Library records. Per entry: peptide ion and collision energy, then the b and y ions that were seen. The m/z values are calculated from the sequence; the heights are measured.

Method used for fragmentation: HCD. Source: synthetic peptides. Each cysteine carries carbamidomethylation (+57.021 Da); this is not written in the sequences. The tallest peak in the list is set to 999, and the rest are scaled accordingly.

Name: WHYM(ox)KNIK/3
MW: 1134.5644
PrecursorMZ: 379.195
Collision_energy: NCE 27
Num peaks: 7
147.113 949 y1+
260.197 363 y2+
324.146 422 b2+
374.240 326 y3+
406.720 325 y6++
475.250 999 y7++
487.209 273 b3+

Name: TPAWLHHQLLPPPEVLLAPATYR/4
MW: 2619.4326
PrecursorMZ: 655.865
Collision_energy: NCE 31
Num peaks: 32
175.119 53 y1+
270.145 13 b3+
304.164 268 y5++
339.682 41 y6++
399.889 9 b10+++
422.217 90 b7++
432.240 149 b11+++
439.230 45 y3+
464.591 17 b12+++
486.246 47 b8++
510.267 76 y4+
539.956 36 b14+++
542.788 49 b9++
599.330 264 b10++
607.320 999 y5+
615.348 16 y11++
647.856 194 b11++
648.368 117 b17+++
678.357 496 y6+
696.383 79 b12++
706.367 12 b6+
791.441 386 y7+
809.430 493 b14++
843.426 17 b7+
858.965 383 b15++
904.525 95 y8+
915.507 95 b16++
971.485 15 b8+
1003.594 17 y9+
1084.569 78 b9+
1197.653 766 b10+
1294.705 56 b11+

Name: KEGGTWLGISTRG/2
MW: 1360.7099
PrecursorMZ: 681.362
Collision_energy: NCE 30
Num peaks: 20
258.145 127 b2+
315.166 30 b3+
333.188 52 y3+
372.188 58 b4+
420.220 283 y4+
445.248 36 y8++
473.235 74 b5+
515.272 35 b10++
533.304 96 y5+
590.326 769 y6+
643.846 80 b12++
659.315 122 b6+
703.410 448 y7+
772.399 139 b7+
889.489 442 y8+
942.504 83 b9+
990.537 156 y9+
1047.558 163 y10+
1104.580 999 y11+
1233.622 689 y12+

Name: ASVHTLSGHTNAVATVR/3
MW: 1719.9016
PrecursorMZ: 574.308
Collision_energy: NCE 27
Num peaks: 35
159.076 80 b2+
175.119 106 y1+
274.187 18 y2+
375.235 72 y3+
377.198 26 b8++
395.204 278 b4+
416.238 63 y8++
445.728 389 b9++
446.272 347 y4+
484.767 113 y9++
496.251 500 b5+
513.278 65 y10++
545.341 422 y5+
553.273 295 b11++
556.794 270 y11++
588.791 426 b12++
609.336 56 b6+
613.336 338 y12++
616.378 325 y6+
638.326 116 b13++
663.860 999 y13++
673.844 52 b14++
696.367 42 b7+
724.368 79 b15++
730.421 540 y7+
732.389 583 y14++
753.389 75 b8+
781.924 89 y15++
825.440 17 y16++
831.468 406 y8+
890.448 65 b9+
968.527 16 y9+
1025.549 19 y10+
1112.581 21 y11+
1225.665 24 y12+

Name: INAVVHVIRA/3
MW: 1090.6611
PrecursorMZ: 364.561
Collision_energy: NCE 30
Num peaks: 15
228.134 77 b2+
246.156 75 y2+
298.187 967 y5++
299.171 13 b3+
347.722 417 y6++
359.240 335 y3+
397.256 197 y7++
432.774 186 y8++
458.309 680 y4+
489.796 117 y9++
595.367 999 y5+
694.436 853 y6+
733.436 10 b7+
793.504 224 y7+
864.541 28 y8+

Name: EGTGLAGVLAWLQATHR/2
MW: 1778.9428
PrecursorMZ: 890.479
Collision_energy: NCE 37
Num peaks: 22
175.119 260 y1+
187.071 38 b2+
288.119 25 b3+
312.178 102 y2+
345.140 74 b4+
413.226 134 y3+
458.225 47 b5+
484.263 174 y4+
529.262 30 b6+
586.283 39 b7+
612.321 247 y5+
685.352 34 b8+
725.405 342 y6+
869.473 10 b10+
911.485 586 y7+
982.522 778 y8+
1095.606 999 y9+
1194.674 213 y10+
1251.696 874 y11+
1322.733 703 y12+
1435.817 54 y13+
1492.838 56 y14+

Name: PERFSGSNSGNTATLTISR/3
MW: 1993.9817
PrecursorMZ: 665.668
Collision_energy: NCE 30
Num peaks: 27
175.119 133 y1+
227.103 62 b2+
262.151 85 y2+
375.235 86 y3+
383.204 54 b3+
438.204 153 b8++
476.283 435 y4+
481.720 149 b9++
510.231 85 b10++
567.252 234 b11++
589.367 443 y5+
617.304 111 b5+
617.776 180 b12++
653.295 56 b13++
674.326 91 b6+
690.414 999 y6+
703.818 58 b14++
760.360 48 b15++
761.452 598 y7+
862.499 307 y8+
875.401 214 b8+
962.433 95 b9+
976.542 113 y9+
1019.454 195 b10+
1033.564 123 y10+
1120.596 51 y11+
1133.497 145 b11+

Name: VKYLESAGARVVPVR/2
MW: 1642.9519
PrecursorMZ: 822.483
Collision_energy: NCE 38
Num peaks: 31
175.119 999 y1+
228.171 341 b2+
274.187 23 y2+
371.240 328 y3+
391.234 341 b3+
427.272 17 y8++
462.791 39 y9++
470.309 107 y4+
504.318 21 b4+
506.307 342 y10++
538.298 18 b10++
569.377 121 y5+
570.828 34 y11++
587.833 26 b11++
627.370 114 y12++
633.361 38 b5+
708.902 251 y13++
772.949 194 y14++
848.451 30 b8+
853.537 40 y8+
919.488 27 b9+
924.574 29 y9+
1011.606 98 y10+
1075.589 69 b10+
1140.648 76 y11+
1174.658 52 b11+
1253.732 47 y12+
1273.726 88 b12+
1370.779 19 b13+
1416.796 47 y13+
1469.848 93 b14+

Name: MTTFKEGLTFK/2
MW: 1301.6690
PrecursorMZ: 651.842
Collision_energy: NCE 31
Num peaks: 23
147.113 425 y1+
233.095 380 b2+
294.181 486 y2+
334.143 120 b3+
395.229 261 y3+
411.740 145 y7++
481.212 60 b4+
485.274 192 y8++
505.255 117 b9++
508.313 81 y4+
535.798 824 y9++
565.334 381 y5+
586.322 999 y10++
609.307 20 b5+
694.377 680 y6+
738.349 143 b6+
822.472 919 y7+
908.455 121 b8+
969.540 722 y8+
1009.502 160 b9+
1070.588 811 y9+
1156.571 70 b10+
1171.636 326 y10+

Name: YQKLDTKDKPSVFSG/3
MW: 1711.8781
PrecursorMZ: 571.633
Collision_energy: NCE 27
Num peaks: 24
163.071 866 y2+
292.129 550 b2+
310.140 215 y3+
324.671 17 b5++
420.224 80 b3+
439.243 86 b7++
482.759 66 y9++
496.756 59 b8++
533.282 999 y10++
560.803 43 b9++
590.796 34 y11++
593.293 84 y6+
647.338 114 y12++
648.335 840 b5+
652.846 35 b11++
702.380 503 b12++
711.385 656 y13++
721.388 41 y7+
749.383 24 b6+
775.415 133 y14++
775.914 831 b13++
819.430 41 b14++
836.415 213 y8+
964.510 23 y9+